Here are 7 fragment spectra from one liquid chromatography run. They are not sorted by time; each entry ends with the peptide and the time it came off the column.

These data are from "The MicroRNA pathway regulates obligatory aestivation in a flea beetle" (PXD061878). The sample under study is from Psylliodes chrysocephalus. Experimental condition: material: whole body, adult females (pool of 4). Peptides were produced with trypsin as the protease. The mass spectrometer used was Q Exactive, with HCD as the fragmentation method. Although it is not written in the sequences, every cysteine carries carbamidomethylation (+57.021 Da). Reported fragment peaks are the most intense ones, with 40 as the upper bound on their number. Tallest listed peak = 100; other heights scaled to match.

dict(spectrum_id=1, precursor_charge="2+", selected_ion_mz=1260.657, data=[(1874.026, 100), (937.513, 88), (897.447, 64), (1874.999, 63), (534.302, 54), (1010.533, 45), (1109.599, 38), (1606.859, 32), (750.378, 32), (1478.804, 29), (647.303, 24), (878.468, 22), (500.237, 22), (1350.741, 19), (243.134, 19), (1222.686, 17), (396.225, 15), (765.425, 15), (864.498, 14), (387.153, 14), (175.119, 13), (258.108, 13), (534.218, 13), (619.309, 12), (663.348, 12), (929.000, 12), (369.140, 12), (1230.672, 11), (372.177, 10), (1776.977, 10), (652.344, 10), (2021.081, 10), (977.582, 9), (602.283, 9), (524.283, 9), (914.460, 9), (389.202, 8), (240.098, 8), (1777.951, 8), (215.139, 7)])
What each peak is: 175.119 (y1), 215.139 (a2), 240.098 (int EQ-H2O), 243.134 (b2), 258.108 (int EQ), 369.140 (int EEQ-H2O), 372.177 (b3), 387.153 (int EEQ), 396.225 (int PGLQ), 500.237 (b4), 524.283 (int PGLQQ), 534.218 (int EEQF), 534.302 (y4), 619.309 (a5), 647.303 (b5), 652.344 (int PGLQQQ), 663.348 (y5), 750.378 (y6), 897.447 (y7), 914.460 (b8), 929.000 (y16-NH3++), 937.513 (y16++), 1010.533 (y8), 1109.599 (y9), 1222.686 (y10), 1350.741 (y11), 1478.804 (y12), 1606.859 (y13), 1776.977 (y15), 1874.026 (y16), 2021.081 (y17)
Ranked matches: {"IEEQFPGLQQQIVIFSEPYVR": "near certain, 99%"}
RT (min): 79.1

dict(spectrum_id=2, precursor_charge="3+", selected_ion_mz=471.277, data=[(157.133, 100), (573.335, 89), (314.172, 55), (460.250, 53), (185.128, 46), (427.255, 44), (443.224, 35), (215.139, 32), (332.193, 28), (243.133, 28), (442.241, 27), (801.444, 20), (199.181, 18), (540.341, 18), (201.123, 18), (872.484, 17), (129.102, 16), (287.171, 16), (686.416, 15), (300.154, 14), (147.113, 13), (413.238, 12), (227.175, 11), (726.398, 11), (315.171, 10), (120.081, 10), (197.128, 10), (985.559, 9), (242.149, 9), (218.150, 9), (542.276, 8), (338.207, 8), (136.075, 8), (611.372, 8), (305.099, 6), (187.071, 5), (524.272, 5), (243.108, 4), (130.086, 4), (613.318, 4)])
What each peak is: 129.102 (y1-H2O), 130.086 (y1-NH3), 147.113 (y1), 157.133 (a2), 185.128 (b2), 187.071 (int AD), 199.181 (int IL-CO), 201.123 (y2-NH3), 215.139 (int IE-CO), 218.150 (y2), 227.175 (int IL), 242.149 (int IQ), 243.108 (int QN), 243.133 (int IE), 287.171 (y5++), 300.154 (int LAD), 314.172 (b3), 332.193 (y3), 413.238 (int ILAD), 427.255 (b4), 442.241 (y4-H2O), 443.224 (y4-NH3), 460.250 (y4), 540.341 (b5), 573.335 (y5), 611.372 (b6), 686.416 (y6), 726.398 (b7), 801.444 (y7), 872.484 (y8), 985.559 (y9)
Ranked matches: {"AIEILADIIQNAK": "near certain, 99%"}
RT (min): 73.3

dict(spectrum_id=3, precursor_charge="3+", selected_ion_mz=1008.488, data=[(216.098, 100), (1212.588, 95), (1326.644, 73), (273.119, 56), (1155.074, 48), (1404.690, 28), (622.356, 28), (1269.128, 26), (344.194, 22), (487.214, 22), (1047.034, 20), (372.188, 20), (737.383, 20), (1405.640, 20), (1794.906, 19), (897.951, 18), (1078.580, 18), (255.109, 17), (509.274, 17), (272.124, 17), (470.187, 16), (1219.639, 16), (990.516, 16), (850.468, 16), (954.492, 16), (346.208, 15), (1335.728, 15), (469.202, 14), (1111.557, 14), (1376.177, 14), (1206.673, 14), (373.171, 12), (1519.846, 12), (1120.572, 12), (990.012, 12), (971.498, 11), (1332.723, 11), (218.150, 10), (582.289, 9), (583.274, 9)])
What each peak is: 216.098 (b2), 218.150 (y2), 255.109 (b3-H2O), 272.124 (int GVD), 273.119 (b3), 344.194 (a4), 346.208 (y3), 372.188 (b4), 373.171 (int EKD), 469.202 (b5-H2O), 470.187 (b5-NH3), 487.214 (b5), 509.274 (y4), 582.289 (b6-H2O), 583.274 (b6-NH3), 622.356 (y5), 737.383 (y6), 850.468 (y7), 897.951 (y15++), 954.492 (y16++), 990.012 (y17++), 990.516 (y17++ M+1), 1047.034 (y18++), 1078.580 (y9), 1111.557 (y19++), 1155.074 (y20++), 1206.673 (y10), 1212.588 (y21++), 1269.128 (y22++), 1326.644 (y23++), 1335.728 (y11), 1376.177 (y24++), 1404.690 (y25++), 1519.846 (y13), 1794.906 (y15)
Ranked matches: {"NTGVDIDSENAICDALEKDILDLYQAK": "near certain, 99%"}
RT (min): 83.1

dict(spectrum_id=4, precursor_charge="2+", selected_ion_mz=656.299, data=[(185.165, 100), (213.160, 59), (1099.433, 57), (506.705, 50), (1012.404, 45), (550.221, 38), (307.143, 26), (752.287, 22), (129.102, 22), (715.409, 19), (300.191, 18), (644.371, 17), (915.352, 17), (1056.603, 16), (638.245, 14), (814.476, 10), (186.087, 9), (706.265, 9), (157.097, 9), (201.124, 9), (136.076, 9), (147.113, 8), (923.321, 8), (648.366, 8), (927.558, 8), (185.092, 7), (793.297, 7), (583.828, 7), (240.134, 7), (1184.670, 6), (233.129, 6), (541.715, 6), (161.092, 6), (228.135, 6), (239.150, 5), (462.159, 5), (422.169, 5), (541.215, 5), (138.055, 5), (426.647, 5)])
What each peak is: 129.102 (y1-H2O), 136.076 (immonium Y), 147.113 (y1), 157.097 (int SP-CO), 185.092 (int SP), 185.165 (a2), 201.124 (int IS), 213.160 (b2), 300.191 (b3), 307.143 (y2), 422.169 (y3), 506.705 (y8++), 541.215 (y9-H2O++), 541.715 (y9-H2O++ M+1), 550.221 (y9++), 638.245 (y5), 706.265 (int PYNSED), 752.287 (y6), 915.352 (y7), 1012.404 (y8), 1099.433 (y9)
Ranked matches: {"VISPYNSEDCK": "near certain, 99%"}
Another precursor seems to contribute: KQELVAGVQNVK (2+), giving 644.371 (y6), 715.409 (y7), 814.476 (y8), 927.558 (y9), 1056.603 (y10)
RT (min): 19.4

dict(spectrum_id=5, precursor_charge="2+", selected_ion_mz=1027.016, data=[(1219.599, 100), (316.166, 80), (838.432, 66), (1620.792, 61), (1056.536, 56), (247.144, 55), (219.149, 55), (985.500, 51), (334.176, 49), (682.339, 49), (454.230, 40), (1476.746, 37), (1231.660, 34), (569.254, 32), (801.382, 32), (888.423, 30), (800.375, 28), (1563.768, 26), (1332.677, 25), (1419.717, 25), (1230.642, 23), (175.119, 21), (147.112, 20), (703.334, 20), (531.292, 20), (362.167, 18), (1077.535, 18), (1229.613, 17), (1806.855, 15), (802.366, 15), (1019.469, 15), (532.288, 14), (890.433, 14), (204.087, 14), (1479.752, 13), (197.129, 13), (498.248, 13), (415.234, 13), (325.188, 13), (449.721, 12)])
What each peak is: 147.112 (y1), 219.149 (a2), 247.144 (b2), 316.166 (b3-H2O), 334.176 (b3), 415.234 (b4-H2O), 454.230 (y4), 569.254 (y5), 682.339 (y6), 838.432 (y8), 985.500 (y9), 1056.536 (y10), 1219.599 (y11), 1332.677 (y12), 1419.717 (y13), 1476.746 (y14), 1563.768 (y15), 1620.792 (y16)
Ranked matches: {"VFSVGSGSIYAFGVLDSGYK": "near certain, 99%"}
RT (min): 74.8

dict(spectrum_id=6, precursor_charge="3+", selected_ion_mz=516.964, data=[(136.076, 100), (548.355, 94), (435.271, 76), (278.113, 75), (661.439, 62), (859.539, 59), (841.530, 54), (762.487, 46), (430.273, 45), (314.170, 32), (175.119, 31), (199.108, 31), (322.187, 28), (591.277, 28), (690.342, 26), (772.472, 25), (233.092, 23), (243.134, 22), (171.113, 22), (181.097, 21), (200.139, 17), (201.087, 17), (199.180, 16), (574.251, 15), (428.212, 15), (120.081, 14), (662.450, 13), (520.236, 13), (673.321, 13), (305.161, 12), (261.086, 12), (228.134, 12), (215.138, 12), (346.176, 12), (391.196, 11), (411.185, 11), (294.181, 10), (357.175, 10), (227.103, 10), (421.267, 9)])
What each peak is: 120.081 (immonium F), 136.076 (immonium Y), 171.113 (int AV), 175.119 (y1), 181.097 (int PT-H2O), 199.108 (int PT), 200.139 (int NI-CO), 201.087 (int EA), 215.138 (int TL), 228.134 (int NI), 243.134 (int IE), 261.086 (b2-NH3), 278.113 (b2), 305.161 (y2-NH3), 314.170 (int IEA), 322.187 (y2), 357.175 (int NIE), 391.196 (b3), 421.267 (y7-H2O++), 428.212 (int NIEA), 430.273 (y7++), 435.271 (y3), 520.236 (b4), 548.355 (y4), 574.251 (b5-NH3), 591.277 (b5), 661.439 (y5), 673.321 (b6-NH3), 690.342 (b6), 762.487 (y6), 841.530 (y7-H2O), 859.539 (y7)
Ranked matches: {"YNIEAVPTLILFR": "near certain, 99%"}
RT (min): 78.0

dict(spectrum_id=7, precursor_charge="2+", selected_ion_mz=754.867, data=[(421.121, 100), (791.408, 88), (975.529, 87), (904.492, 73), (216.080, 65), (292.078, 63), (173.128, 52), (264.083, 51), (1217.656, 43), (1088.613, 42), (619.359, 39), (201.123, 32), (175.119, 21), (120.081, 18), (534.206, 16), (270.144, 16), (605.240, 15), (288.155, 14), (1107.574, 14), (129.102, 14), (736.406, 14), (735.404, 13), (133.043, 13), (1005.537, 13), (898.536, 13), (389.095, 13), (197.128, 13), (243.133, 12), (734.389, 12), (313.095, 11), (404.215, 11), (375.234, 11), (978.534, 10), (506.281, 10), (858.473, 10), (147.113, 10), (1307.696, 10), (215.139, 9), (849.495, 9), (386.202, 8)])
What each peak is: 133.043 (a1), 173.128 (int SI-CO), 175.119 (y1), 201.123 (int SI), 215.139 (int EL-CO), 243.133 (int EL), 264.083 (a2), 292.078 (b2), 375.234 (y3), 421.121 (b3), 506.281 (y4), 534.206 (b4), 605.240 (b5), 619.359 (y5), 734.389 (y6), 791.408 (y7), 904.492 (y8), 975.529 (y9), 1088.613 (y10), 1217.656 (y11)
Ranked matches: {"CMELALGDIMSIR": "near certain, 99%"}
RT (min): 73.6